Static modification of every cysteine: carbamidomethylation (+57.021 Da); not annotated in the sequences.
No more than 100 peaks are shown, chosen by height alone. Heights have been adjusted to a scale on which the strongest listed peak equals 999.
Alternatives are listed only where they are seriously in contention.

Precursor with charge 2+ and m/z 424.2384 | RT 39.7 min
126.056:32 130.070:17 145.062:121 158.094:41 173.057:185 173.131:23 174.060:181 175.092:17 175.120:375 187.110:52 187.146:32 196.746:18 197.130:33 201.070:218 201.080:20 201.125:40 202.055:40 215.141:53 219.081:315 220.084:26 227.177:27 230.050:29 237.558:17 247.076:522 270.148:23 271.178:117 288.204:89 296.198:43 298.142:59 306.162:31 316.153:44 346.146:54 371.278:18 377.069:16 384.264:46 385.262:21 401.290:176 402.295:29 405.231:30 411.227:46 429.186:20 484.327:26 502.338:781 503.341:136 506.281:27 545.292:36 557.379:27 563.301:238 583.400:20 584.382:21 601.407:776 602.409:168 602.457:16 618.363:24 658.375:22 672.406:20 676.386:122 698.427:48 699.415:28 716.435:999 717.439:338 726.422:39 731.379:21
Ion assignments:
175.120	y1 +R
288.204	y2 +L
401.290	y3 +I
502.338	y4 +T
601.407	y5 +V
716.435	y6 +D
247.076	b2 +MD
346.146	b3 +V
158.094	y1-NH3
271.178	y2-NH3
384.264	y3-NH3
484.327	y4-H2O
583.400	y5-H2O
584.382	y5-NH3
698.427	y6-H2O
699.415	y6-NH3
429.186	b4-H2O
219.081	a2
173.131	int(VT-CO)
187.146	int(TI-CO)
197.130	int(TI-H2O)
201.125	int(VT)
215.141	int(TI)
227.177	int(IL)
298.142	int(DVT-H2O)
316.153	int(DVT)
220.084	a2 M+1
402.295	y3 M+1
503.341	y4 M+1
602.409	y5 M+1
717.439	y6 M+1
Assignment: MDVTILR [very strong]
Mods: none
Formula: C36H66N10O11S
Monoisotopic mass: 846.4633 Da
Precursor error: -1.3 ppm
Matched intensity: 76%
Taxon: Trichoplusia ni
Precursor neutral mass: 846.462 Da
Order taken from the database: none

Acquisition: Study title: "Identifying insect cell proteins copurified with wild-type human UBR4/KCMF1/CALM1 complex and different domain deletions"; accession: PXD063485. Sample origin: Trichoplusia ni. Protease: trypsin. Recorded with HCD fragmentation (instrument: Orbitrap Exploris 480).